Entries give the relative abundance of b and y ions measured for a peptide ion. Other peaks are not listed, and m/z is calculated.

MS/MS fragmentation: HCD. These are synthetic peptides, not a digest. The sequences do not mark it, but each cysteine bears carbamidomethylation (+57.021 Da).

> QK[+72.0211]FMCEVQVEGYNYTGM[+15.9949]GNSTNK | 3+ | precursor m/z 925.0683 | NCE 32
131.08 1 y2²⁺
147.11 13 y1
225.12 1 y4²⁺
261.16 12 y2
329.18 11 b2
362.20 7 y3
449.24 10 y4
463.21 2 y9²⁺
476.25 9 b3
544.74 2 y10²⁺
563.28 5 y5
601.76 1 y11²⁺
607.29 10 b4
620.30 23 y6
676.30 1 b10²⁺
683.29 4 y12²⁺
704.82 2 b11²⁺
767.34 17 y7
776.32 1 y14²⁺
824.36 25 y8
825.86 1 y15²⁺
925.40 100 y9
1088.47 13 y10
1123.49 1 b8
1162.98 1 b19²⁺
1202.51 12 y11
1206.50 1 b20²⁺
1222.56 1 b9
1323.07 1 y22²⁺
1365.57 1 y12
1408.62 1 b11
1422.60 7 y13
1551.64 5 y14
1650.71 3 y15

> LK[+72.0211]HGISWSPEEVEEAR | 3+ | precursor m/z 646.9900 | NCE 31
175.12 47 y1
246.16 39 y2
314.21 17 b2
354.71 2 b6²⁺
375.20 17 y3
447.75 9 b7²⁺
451.27 19 b3
479.73 82 y8²⁺
504.24 44 y4
508.29 23 b4
523.24 21 y9²⁺
539.79 3 b9²⁺
603.31 52 y5
604.31 15 b10²⁺
616.28 7 y10²⁺
621.37 25 b5
708.40 27 b6
716.34 1 y12²⁺
718.36 5 b12²⁺
732.35 55 y6
847.41 4 b14²⁺
861.39 36 y7
894.48 4 b7
958.45 100 y8
981.52 23 b8
1045.48 21 y9
1207.61 1 b10

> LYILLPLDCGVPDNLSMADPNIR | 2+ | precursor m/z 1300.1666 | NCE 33
175.12 6 y1
277.15 46 b2
288.20 2 y2
390.24 53 b3
402.25 1 y3
499.30 100 y4
503.32 15 b4
616.41 2 b5
685.36 2 y6
713.46 1 b6
816.40 1 y7
903.44 4 y8
992.47 1 y18²⁺
1016.52 1 y9
1130.56 11 y10
1245.59 2 y11
1342.64 37 y12
1441.71 1 y13
1498.73 5 y14
1658.76 7 y15
1773.79 3 y16
1886.87 1 y17
1983.93 15 y18

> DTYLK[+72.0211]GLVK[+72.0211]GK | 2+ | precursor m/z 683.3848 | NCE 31
147.11 24 y1
204.13 33 y2
217.08 22 b2
347.18 1 b5²⁺
380.15 31 b3
404.25 49 y3
437.27 12 y7²⁺
481.76 1 b8²⁺
493.23 15 b4
493.82 12 y8²⁺
503.32 14 y4
616.40 8 y5
673.42 100 y6
693.35 7 b5
750.37 3 b6
873.54 54 y7
962.52 3 b8
986.62 30 y8
1149.69 5 y9

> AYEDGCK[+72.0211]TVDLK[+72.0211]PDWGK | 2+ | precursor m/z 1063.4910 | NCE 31
147.11 5 y1
204.13 12 y2
235.11 14 b2
364.15 3 b3
390.21 19 y3
479.18 4 b4
505.24 4 y4
536.20 2 b5
548.73 1 b9²⁺
565.30 1 y9²⁺
602.29 100 y5
696.23 1 b6
802.41 15 y6
824.41 1 y13²⁺
881.92 1 y14²⁺
915.49 5 y7
1030.52 21 y8
1096.46 1 b9
1129.59 8 y9
1230.64 15 y10
1324.57 1 b11
1430.75 5 y11
1647.80 1 y13
2054.94 1 y16

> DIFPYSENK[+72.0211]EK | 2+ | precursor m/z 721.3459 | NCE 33
147.11 12 y1
229.12 43 b2
276.16 2 y2
376.19 3 b3
476.27 8 y3
485.23 2 y7²⁺
533.76 45 y8²⁺
590.31 14 y4
607.29 13 y9²⁺
719.36 8 y5
806.39 48 y6
969.45 43 y7
1066.51 100 y8
1213.57 14 y9

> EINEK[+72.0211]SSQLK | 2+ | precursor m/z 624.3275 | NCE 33
147.11 28 y1
243.13 15 b2
260.20 25 y2
357.18 7 b3
381.72 3 y6²⁺
388.26 9 y3
446.24 3 y7²⁺
475.29 31 y4
486.22 3 b4
503.26 5 y8²⁺
551.27 4 b9²⁺
559.81 2 y9²⁺
562.32 91 y5
686.34 2 b5
762.44 72 y6
773.37 1 b6
891.48 39 y7
1005.52 100 y8
1101.54 2 b9

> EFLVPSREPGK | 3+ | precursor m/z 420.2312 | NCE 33
147.11 22 y1
204.13 8 y2
277.12 4 b2
301.19 20 y3
337.19 4 y6²⁺
385.71 100 y7²⁺
435.25 5 y8²⁺
489.27 4 b4
586.32 5 b5
586.33 5 y5
673.36 36 b6
673.36 36 y6
770.42 51 y7

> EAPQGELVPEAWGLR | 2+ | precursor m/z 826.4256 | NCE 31
175.12 7 y1
201.09 3 b2
288.20 1 y2
345.22 2 y3
414.72 2 y7²⁺
426.20 2 b4
464.26 2 y8²⁺
483.22 1 b5
520.80 1 y9²⁺
531.30 2 y4
602.34 8 y5
612.26 3 b6
677.86 1 y12²⁺
725.35 3 b7
726.39 23 y13²⁺
731.38 2 y6
761.90 1 y14²⁺
824.41 1 b8
828.44 100 y7
921.47 1 b9
927.50 22 y8
1040.59 23 y9
1169.63 9 y10
1226.65 29 y11
1354.71 2 y12
1451.76 2 y13

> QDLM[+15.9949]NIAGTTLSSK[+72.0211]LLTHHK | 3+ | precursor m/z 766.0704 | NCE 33
147.11 19 y1
244.09 41 b2
284.17 58 y2
357.18 33 b3
421.23 41 y3
474.78 8 y7²⁺
518.30 15 y8²⁺
522.28 52 y4
561.82 8 y9²⁺
618.26 7 b5
618.36 17 y10²⁺
635.36 44 y5
668.88 19 y11²⁺
747.92 43 y13²⁺
748.45 51 y6
783.44 56 y14²⁺
839.98 9 y15²⁺
897.00 16 y16²⁺
948.56 20 y7
1035.59 46 y8
1122.63 100 y9
1235.71 37 y10
1336.76 23 y11
1437.81 9 y12
1494.83 14 y13
1565.86 24 y14

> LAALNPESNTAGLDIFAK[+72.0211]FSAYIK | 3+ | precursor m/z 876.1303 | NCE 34
147.11 46 y1
185.13 38 b2
256.17 45 b3
260.20 30 y2
369.25 12 b4
423.26 39 y3
464.76 9 y7²⁺
483.29 32 b5
494.30 36 y4
500.28 5 y8²⁺
573.81 5 y9²⁺
581.33 51 y5
709.39 9 b7
728.40 79 y6
796.42 4 b8
910.46 9 b9
928.51 67 y7
999.55 83 y8
1011.51 12 b10
1082.55 12 b11
1139.57 22 b12
1146.62 100 y9
1252.65 7 b13
1259.70 21 y10
1367.68 31 b14
1374.73 32 y11
1480.76 6 b15
1544.84 11 y13
1615.87 5 y14
1698.87 3 b17
1716.92 4 y15

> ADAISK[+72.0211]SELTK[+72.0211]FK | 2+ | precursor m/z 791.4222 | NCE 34
147.11 13 y1
187.07 27 b2
258.11 86 b3
294.18 17 y2
371.19 9 b4
458.22 6 b5
494.25 4 b9²⁺
494.30 22 y3
595.34 24 y4
658.34 4 b6
708.43 14 y5
837.47 20 y6
924.50 75 y7
1124.62 27 y8
1211.65 100 y9
1324.74 8 y10

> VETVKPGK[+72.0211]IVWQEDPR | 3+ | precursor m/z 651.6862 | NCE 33
175.12 21 y1
229.12 22 b2
272.17 100 y2
330.17 8 b3
456.26 3 b8²⁺
516.24 6 y4
644.30 11 y5
655.38 4 b11²⁺
762.91 11 y12²⁺
830.38 21 y6
911.52 6 b8
929.45 17 y7
1024.60 4 b9
1042.53 6 y8
1123.67 3 b10
1396.72 13 y11